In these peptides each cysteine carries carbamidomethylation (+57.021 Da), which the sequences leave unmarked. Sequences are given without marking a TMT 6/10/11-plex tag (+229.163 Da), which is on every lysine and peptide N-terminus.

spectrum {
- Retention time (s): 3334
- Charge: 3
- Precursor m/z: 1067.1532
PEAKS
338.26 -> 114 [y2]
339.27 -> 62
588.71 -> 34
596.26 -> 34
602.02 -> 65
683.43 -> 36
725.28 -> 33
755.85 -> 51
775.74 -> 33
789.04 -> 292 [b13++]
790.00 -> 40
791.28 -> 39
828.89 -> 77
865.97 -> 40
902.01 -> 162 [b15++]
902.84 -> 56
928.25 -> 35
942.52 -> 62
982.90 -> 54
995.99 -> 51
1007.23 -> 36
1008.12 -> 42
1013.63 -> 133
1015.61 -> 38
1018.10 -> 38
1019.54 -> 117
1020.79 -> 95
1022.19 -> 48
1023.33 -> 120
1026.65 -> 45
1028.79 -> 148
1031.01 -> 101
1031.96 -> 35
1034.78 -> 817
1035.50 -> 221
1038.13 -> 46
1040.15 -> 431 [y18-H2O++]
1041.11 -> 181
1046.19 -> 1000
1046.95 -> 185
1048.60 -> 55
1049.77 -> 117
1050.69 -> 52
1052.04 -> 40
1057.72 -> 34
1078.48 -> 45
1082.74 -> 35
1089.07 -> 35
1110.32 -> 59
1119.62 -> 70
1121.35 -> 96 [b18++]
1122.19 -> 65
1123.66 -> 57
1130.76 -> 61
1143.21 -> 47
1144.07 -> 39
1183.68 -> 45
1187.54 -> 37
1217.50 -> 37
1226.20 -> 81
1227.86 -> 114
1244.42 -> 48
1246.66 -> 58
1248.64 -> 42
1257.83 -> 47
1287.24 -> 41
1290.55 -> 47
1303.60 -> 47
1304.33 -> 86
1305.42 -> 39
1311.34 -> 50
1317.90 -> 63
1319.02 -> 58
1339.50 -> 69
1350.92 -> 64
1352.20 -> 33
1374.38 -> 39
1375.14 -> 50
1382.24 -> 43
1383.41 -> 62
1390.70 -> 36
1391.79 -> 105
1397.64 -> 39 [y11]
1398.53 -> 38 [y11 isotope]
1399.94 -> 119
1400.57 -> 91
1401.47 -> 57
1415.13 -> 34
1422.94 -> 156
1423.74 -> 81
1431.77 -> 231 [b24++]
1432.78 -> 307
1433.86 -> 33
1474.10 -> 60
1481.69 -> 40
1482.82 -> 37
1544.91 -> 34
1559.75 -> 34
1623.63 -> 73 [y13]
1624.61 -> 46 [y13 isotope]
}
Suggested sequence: AELSYRGPVSGTEPEPVY[+79.9663]SM[+15.9949]EAADYR (prob. 45%); or AELSYRGPVSGTEPEPVYS[+79.9663]M[+15.9949]EAADYR (prob. 40%)
The fragments leave the site open.
Protein: Src substrate cortactin (CTTN, Q14247)
Taxon: Homo sapiens

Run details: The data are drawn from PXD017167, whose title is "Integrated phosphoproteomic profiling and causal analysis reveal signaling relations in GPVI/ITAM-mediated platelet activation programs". The material is from Homo sapiens. The study maps phosphorylation signaling events during GPVI/ITAM-mediated stimulation of human platelets using a TMT-based phosphoproteomics workflow with causal inference analysis. Washed platelets from healthy donors were stimulated with the GPVI agonist CRP-XL under two conditions (with or without secondary-mediator inhibitors, both with Integrilin), and the multiplexed samples were enriched for phosphotyrosine peptides and then for phosphopeptides with TiO2. The sample: material: washed platelets; clinical group: healthy; extract: phosphotyrosine immunoaffinity enriched peptides. The digest was prepared with trypsin. Precursor fragmentation: CID. MS2 resolution: low (0.5 m/z tolerance).